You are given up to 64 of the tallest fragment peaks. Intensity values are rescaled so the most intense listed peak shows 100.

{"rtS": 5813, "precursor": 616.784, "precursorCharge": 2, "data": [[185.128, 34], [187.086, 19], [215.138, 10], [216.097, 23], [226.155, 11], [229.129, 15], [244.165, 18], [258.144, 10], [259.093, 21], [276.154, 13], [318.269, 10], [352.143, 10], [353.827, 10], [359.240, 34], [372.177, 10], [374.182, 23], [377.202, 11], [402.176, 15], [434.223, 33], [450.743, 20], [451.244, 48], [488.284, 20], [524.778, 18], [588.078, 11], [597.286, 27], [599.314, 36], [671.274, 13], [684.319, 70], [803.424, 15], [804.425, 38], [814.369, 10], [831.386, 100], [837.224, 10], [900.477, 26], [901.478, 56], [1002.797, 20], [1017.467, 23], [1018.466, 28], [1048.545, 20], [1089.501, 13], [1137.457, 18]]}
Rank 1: SGAWFSYGTEK
How sure: confident
PTMs: none
Elemental formula: C57H77N13O18
Calculated monoisotopic mass: 1231.5510 Da
Bonds covered: 7 of 10
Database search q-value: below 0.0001
Taxon: Chlorobaculum tepidum
Measured neutral mass: 1231.553 Da
Order not shown by the fragments: S1-A3, E10-K11
Fragment ions: 216.097 b3, 258.144 y2-H2O, 276.154 y2, 374.182 a4, 377.202 y3, 402.176 b4, 434.223 y4, 597.286 y5, 684.319 y6, 831.386 y7, 1017.467 y8, 1018.466 y8 13C

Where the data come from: Taxonomy: Chlorobaculum tepidum TLS. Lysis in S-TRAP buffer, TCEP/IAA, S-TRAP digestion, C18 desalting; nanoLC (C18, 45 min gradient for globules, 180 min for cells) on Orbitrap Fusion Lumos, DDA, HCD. Experimental condition: material: whole cell lysate; time: 40 hours post incubation. The enzyme used for digestion was trypsin. Fragmentation technique: HCD.